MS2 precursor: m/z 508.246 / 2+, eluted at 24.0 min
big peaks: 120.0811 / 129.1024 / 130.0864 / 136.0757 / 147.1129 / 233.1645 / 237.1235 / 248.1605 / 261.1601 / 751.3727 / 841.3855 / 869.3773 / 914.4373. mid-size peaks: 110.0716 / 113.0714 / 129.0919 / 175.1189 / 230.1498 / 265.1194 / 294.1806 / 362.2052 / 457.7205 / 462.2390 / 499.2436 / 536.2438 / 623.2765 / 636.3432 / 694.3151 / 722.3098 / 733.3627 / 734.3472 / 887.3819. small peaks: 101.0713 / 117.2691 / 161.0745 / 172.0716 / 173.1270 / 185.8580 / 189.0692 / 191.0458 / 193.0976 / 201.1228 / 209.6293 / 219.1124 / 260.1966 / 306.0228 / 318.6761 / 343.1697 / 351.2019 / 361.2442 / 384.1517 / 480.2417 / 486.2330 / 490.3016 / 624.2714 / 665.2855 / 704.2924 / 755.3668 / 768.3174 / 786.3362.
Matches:
* TYDREGFK: 99%
Modified residues: none | Formula: C45H66N12O15 | Bonds covered: 7 of 7 | Stretches of unproven order: none
Assignments:
immonium F 120.0811
y1-18 129.1024
y1-17 130.0864
immonium Y 136.0757
y1 147.1129
a2 237.1235
b2 265.1194
y2 294.1806
y5^2 318.6761
REG internal 343.1697
y3 351.2019
y7^2 457.7205
y4-18 462.2390
y4 480.2417
precursor-18^2 499.2436
b4 536.2438
y5 636.3432
b5 665.2855
a6 694.3151
b6-18 704.2924
b6 722.3098
y6-18 733.3627
y6-17 734.3472
y6 751.3727
a7 841.3855
b7 869.3773
y7 914.4373

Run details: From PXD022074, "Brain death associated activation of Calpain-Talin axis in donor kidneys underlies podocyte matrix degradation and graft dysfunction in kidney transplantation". Material from Homo sapiens was analysed. Sample conditions: run type: fraction series; material: kidney cortex biopsy, pooled; fraction: gel slice 19. The digesting enzyme was trypsin. Measurements were performed with Q Exactive HF as the instrument.